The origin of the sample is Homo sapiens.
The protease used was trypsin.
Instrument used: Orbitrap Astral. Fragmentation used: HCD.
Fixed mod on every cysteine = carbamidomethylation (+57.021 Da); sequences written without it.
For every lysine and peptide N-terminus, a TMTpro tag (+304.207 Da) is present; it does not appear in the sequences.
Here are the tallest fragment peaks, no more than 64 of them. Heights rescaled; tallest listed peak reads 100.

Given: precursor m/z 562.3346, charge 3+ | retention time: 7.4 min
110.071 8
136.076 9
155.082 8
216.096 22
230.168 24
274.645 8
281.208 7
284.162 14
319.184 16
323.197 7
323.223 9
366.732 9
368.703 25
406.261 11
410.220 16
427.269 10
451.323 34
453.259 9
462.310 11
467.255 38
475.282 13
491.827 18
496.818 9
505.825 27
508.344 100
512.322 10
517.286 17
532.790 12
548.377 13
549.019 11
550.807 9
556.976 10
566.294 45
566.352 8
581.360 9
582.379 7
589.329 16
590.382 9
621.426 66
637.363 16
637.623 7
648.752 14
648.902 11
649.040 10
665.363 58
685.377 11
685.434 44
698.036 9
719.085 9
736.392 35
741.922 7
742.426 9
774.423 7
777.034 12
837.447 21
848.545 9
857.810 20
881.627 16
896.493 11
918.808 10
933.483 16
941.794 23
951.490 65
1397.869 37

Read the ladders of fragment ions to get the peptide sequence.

The precursor at m/z 562.3346 with charge 3+ has a neutral mass of 1683.982 Da.

y-ion series, C-terminus onward, starting at 19.018 (water plus a proton):
y1 451.323: +432.305 = K(+304.21)
y2 508.344: +57.021 = G
y3 621.426: +113.082 = L/I
y5 848.545: +227.119 = a mass that would fit A + R, or L/I + N, or Q + V
From: last y ion; to: whole peptide (MH+); difference: 836.44 = an open gap

b series, reading in from the N-terminus, initial value a proton (1.007):
b1 406.261: +405.254 = T with the terminal +304.21
b2 566.294: +160.033 = C(+57.02)
b3 665.363: +99.069 = V
b4 736.392: +71.029 = A
b5 837.447: +101.055 = T
b6 951.490: +114.043 = N

b 951.490 plus y 621.426 differs from the neutral mass plus two protons by 113.08 = L/I

Assigned peptide TCVATNILGK, theoretical mass 1683.984 Da. Caveat: nothing in these steps tells L from I.

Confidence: 0.99
Peaks accounted for: 406.261: b1, 451.323: y1, 508.344: y2, 566.294: b2, 621.426: y3, 637.363: a3, 665.363: b3, 736.392: b4, 837.447: b5, 848.545: y5, 933.483: b6-H2O, 951.490: b6